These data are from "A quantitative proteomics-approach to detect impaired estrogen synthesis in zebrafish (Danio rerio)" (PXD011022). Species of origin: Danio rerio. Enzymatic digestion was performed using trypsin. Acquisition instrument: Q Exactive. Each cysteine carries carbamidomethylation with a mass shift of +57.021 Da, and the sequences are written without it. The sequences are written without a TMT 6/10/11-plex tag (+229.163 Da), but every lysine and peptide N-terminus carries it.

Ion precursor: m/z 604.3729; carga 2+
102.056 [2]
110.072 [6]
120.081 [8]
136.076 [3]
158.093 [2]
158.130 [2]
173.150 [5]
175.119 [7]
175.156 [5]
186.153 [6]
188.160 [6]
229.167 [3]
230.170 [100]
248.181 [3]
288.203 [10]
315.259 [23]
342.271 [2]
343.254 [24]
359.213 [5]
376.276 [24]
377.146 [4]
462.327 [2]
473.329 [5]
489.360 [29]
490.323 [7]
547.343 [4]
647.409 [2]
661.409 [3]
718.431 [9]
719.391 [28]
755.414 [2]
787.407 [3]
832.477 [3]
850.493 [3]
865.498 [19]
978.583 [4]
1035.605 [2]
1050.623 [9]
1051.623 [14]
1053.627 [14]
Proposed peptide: IFGGDIK - strong
Chemical formula: C51[13C]8H96N10[15N]2O14; Calculated monoisotopic mass: 1206.7378 Da; Explained intensity: 70%; Bond coverage: 5 of 6; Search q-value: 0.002; Protein match: Protein disulfide-isomerase (p4hb, A0A0R4IPV5); Protein positions: 246-252; Species: Danio rerio; Precursor neutral mass: 1206.731 Da; Stretches of unproven order: G4-D5
Marked peaks: 376.276: y1 +K | 489.360: y2 +I | 661.409: y4 +GD | 718.431: y5 +G | 865.498: y6 +F | 343.254: b1 +I | 490.323: b2 +F | 547.343: b3 +G | 719.391: b5 +GD | 832.477: b6 +I | 315.259: a1 | 462.327: a2 | 377.146: int(FGGD) | 120.081: immonium F | 230.170: tag ion